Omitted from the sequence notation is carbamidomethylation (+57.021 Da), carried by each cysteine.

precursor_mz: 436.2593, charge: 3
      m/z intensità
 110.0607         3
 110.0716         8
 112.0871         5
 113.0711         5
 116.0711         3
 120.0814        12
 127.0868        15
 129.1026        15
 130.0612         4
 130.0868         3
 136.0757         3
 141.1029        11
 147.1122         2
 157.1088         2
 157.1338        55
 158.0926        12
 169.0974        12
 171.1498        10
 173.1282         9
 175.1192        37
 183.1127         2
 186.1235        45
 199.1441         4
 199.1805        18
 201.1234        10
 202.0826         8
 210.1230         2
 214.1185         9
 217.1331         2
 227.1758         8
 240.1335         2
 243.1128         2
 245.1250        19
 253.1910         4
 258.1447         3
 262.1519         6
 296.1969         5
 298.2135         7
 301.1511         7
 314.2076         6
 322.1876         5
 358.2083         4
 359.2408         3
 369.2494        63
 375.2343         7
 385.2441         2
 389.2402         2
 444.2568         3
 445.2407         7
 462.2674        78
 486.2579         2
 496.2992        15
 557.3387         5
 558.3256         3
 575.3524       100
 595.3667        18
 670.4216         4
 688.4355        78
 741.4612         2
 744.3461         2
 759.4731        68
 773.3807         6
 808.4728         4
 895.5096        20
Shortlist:
1. NVVVSNVVHALR | 99%
Mods: none | Theoretical neutral mass: 1305.7517 Da | Mass error: +3.3 ppm | Bonds covered: 7 of 11 | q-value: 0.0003 | Protein match: Flagellar assembly protein FliH (fliH, S6A8X3) | Protein positions: 208-219 | Observed mass: 1305.756 Da
Peaks accounted for: 110.0716 imm. H, 112.0871 imm. R-NH3, 157.1088 y1-H2O, 158.0926 y1-NH3, 175.1192 y1, 186.1235 a2, 214.1185 b2, 359.2408 y3, 496.2992 y4, 595.3667 y5, 808.4728 y7, 895.5096 y8
Probably co-isolated: LAIISLSR [z=2] - 262.1519 y2, 298.2135 b3, 375.2343 y3, 462.2674 y4, 575.3524 y5, 688.4355 y6, 759.4731 y7

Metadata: Recorded for this sample: organism: Treponema pedis; material: cell pellet. Digestion of the proteins employed trypsin. The mass spectrometer was Q Exactive.